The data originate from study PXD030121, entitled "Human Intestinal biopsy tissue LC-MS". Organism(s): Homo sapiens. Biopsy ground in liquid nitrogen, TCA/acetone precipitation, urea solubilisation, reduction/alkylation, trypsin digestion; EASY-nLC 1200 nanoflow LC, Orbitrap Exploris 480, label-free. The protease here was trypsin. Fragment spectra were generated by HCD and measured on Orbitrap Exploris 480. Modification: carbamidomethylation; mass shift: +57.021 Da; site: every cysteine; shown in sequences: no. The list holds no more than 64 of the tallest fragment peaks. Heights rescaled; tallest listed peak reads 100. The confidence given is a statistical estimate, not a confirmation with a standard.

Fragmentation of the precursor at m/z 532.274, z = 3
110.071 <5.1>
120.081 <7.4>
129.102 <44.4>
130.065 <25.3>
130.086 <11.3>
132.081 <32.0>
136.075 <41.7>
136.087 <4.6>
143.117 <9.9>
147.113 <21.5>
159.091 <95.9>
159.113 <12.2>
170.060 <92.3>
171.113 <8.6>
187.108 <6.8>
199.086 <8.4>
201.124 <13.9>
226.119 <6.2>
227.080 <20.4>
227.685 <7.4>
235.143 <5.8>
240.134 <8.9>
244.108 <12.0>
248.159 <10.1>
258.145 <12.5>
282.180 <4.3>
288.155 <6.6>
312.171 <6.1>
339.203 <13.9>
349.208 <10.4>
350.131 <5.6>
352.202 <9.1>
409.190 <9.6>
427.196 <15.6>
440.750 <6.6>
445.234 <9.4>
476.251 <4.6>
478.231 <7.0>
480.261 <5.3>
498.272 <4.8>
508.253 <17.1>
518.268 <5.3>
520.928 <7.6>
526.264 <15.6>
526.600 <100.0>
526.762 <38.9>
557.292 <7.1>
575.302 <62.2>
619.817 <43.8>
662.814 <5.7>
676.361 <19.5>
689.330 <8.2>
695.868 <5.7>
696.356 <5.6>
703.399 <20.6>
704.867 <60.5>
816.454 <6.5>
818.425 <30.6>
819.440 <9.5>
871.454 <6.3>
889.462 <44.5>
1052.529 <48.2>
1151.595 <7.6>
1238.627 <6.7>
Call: WGLSVYADKPETTK, 99%
Modified residues: none
Molecular formula: C73H111N17O23
Calculated mass: 1593.8039 Da
Share of listed intensity explained: 71%
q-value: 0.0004
Protein match: Alpha-1-acid glycoprotein 1 (ORM1, P02763)
Residues: 140-153
Taxon: Homo sapiens
Peptide ends: one end was not made by the enzyme
Residues whose order the peaks leave open: P10-E11
Matched peaks:
110.071 <5.1> [?]
120.081 <7.4> [?]
129.102 <44.4> [y1-H2O]
130.065 <25.3> [?]
130.086 <11.3> [y1-NH3]
132.081 <32.0> [?]
136.075 <41.7> [imm(Y)]
136.087 <4.6> [?]
143.117 <9.9> [internal-GL-CO]
147.113 <21.5> [y1]
159.091 <95.9> [imm(W)]
159.113 <12.2> [internal-SV-CO]
170.060 <92.3> [?]
171.113 <8.6> [internal-GL]
187.108 <6.8> [internal-SV]
199.086 <8.4> [?]
201.124 <13.9> [internal-LS]
226.119 <6.2> [?]
227.080 <20.4> [?]
227.685 <7.4> [?]
235.143 <5.8> [?]
240.134 <8.9> [internal-GLS-H2O]
244.108 <12.0> [b2]
248.159 <10.1> [y2]
258.145 <12.5> [internal-GLS]
282.180 <4.3> [?]
288.155 <6.6> [y5++]
312.171 <6.1> [?]
339.203 <13.9> [?]
349.208 <10.4> [y3]
350.131 <5.6> [internal-YAD]
352.202 <9.1> [y6++]
409.190 <9.6> [?]
427.196 <15.6> [?]
440.750 <6.6> [?]
445.234 <9.4> [y8++]
476.251 <4.6> [?]
478.231 <7.0> [internal-YADK]
480.261 <5.3> [?]
498.272 <4.8> [?]
508.253 <17.1> [?]
518.268 <5.3> [?]
520.928 <7.6> [?]
526.264 <15.6> [?]
526.600 <100.0> [precursor-NH3+++]
526.762 <38.9> [y9++]
557.292 <7.1> [y5-H2O]
575.302 <62.2> [y5]
619.817 <43.8> [y11++]
662.814 <5.7> [?]
676.361 <19.5> [y12++]
689.330 <8.2> [?]
695.868 <5.7> [y13-H2O++]
696.356 <5.6> [y13-NH3++]
703.399 <20.6> [y6]
704.867 <60.5> [y13++]
816.454 <6.5> [?]
818.425 <30.6> [y7]
819.440 <9.5> [?]
871.454 <6.3> [y8-H2O]
889.462 <44.5> [y8]
1052.529 <48.2> [y9]
1151.595 <7.6> [y10]
1238.627 <6.7> [y11]